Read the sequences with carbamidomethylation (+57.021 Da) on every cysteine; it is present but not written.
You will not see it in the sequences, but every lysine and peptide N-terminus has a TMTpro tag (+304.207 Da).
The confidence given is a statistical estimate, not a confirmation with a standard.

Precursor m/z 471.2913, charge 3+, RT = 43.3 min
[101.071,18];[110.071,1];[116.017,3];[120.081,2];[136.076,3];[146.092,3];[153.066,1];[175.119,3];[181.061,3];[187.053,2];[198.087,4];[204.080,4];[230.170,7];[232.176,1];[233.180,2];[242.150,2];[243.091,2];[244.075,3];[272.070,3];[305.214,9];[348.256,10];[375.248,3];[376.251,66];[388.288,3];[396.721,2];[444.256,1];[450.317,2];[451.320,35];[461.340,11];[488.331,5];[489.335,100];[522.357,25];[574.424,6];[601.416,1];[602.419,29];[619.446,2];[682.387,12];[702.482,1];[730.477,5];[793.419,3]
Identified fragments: immonium Q (101.07), int. IQ (242.15), tag ion (305.21), a1 (348.26), b1 (376.25), y1 (451.32), a2 (461.34), b2 (489.34), y2 (522.36), a3 (574.42), b3 (602.42), y3 (682.39), a4 (702.48), b4 (730.48), y4-NH3 (793.42)
Proposed peptides:
- ALIQCAK - very high, 99%
Modified residues: only the fixed ones
Mass error: +0.5 ppm
Cleavages seen: 6 of 6
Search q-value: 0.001
Protein: Vinculin (VCL, P18206)
Stretches of unproven order: none

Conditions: Species sampled: Homo sapiens. Experimental condition: strain: PC3; fraction: 17. Digested with trypsin. Which instrument and fragmentation? Q Exactive and HCD.